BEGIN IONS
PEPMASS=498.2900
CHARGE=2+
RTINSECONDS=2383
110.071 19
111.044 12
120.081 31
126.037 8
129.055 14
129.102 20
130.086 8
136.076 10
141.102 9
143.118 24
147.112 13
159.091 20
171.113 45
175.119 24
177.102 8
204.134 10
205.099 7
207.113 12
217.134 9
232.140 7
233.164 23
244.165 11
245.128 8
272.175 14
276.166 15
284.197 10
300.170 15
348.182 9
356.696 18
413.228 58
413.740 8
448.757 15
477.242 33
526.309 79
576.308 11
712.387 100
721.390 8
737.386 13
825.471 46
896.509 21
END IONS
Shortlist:
1. VALWLHTR (99%)
Calculated mass: 994.5712 Da
Precursor mass error: -5.8 ppm
Bonds covered: 7 of 7
Protein match: DNA-binding protein REPIN1 (REPIN1, Q9BWE0)
Position in protein: 70-77
Order taken from the database: none
What each peak is:
| m/z | ion |
|---|---|
| 110.071 | imm(H) |
| 143.118 | a2 |
| 159.091 | imm(W) |
| 171.113 | b2 |
| 175.119 | y1 |
| 272.175 | internal LW-CO |
| 276.166 | y2 |
| 284.197 | b3 |
| 300.170 | internal LW |
| 348.182 | y5-NH3²⁺ |
| 356.696 | y5²⁺ |
| 413.228 | y3 |
| 448.757 | y7²⁺ |
| 526.309 | y4 |
| 712.387 | y5 |
| 825.471 | y6 |
| 896.509 | y7 |

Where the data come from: organism=Homo sapiens. Method used for fragmentation: HCD.